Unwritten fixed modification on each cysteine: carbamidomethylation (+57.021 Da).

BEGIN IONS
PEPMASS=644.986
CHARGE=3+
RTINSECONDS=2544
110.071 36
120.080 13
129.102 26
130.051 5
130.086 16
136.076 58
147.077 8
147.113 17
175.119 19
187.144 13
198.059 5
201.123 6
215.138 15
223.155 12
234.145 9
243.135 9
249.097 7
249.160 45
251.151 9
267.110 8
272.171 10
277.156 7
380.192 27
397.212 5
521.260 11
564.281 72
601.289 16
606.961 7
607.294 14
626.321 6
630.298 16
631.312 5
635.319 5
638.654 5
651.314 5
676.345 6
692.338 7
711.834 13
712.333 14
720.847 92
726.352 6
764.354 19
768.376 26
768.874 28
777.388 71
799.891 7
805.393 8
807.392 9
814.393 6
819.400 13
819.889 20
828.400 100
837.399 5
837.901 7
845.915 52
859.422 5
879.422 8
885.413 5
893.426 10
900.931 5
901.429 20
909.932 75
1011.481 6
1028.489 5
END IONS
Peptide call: IEHIGNLDRAYEFAER
P(correct): 90%
Mods: none
Calculated mass: 1931.9490 Da
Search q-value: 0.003
Measured neutral mass: 1931.936 Da
Specificity: one end was not made by the enzyme
Residues the ladder does not order: L7-D8, A10-Y11, E12-E15
Fragment assignments: 175.119 [y1], 651.314 [y5], 885.413 [y7], 521.260 [y8++], 635.319 [y10++], 692.338 [y11++], 720.847 [y12++], 777.388 [y13++], 845.915 [y14++], 564.281 [y14+++], 607.294 [y15+++], 243.135 [b2], 380.192 [b3], 626.321 [y10-H2O++], 711.834 [y12-H2O++], 712.333 [y12-NH3++], 768.376 [y13-H2O++], 768.874 [y13-NH3++], 837.399 [y14-NH3++], 901.429 [y15-H2O++], 215.138 [a2], 223.155 [int(HI-CO)], 249.097 [int(EH-H2O)], 251.151 [int(HI)], 267.110 [int(EH)], 110.071 [imm. H], 120.080 [imm. F], 136.076 [imm. Y], 837.901 [y14-NH3++ isotope]

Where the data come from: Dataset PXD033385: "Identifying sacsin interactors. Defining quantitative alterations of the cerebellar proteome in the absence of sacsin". Species listed for the study: Homo sapiens and Mus musculus. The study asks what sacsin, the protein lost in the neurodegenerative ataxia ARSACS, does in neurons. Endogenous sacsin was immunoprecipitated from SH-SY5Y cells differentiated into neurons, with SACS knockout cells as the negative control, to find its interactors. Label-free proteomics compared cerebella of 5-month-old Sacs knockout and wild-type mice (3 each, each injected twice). Sample conditions: strain: C57BL/6; material: cerebellum; genotype: Sacs knockout; extract: whole tissue lysate (8 M urea); method: Orbitrap Exploris 480. Proteins were subjected to digestion with trypsin. The technique used to fragment the peptides was HCD.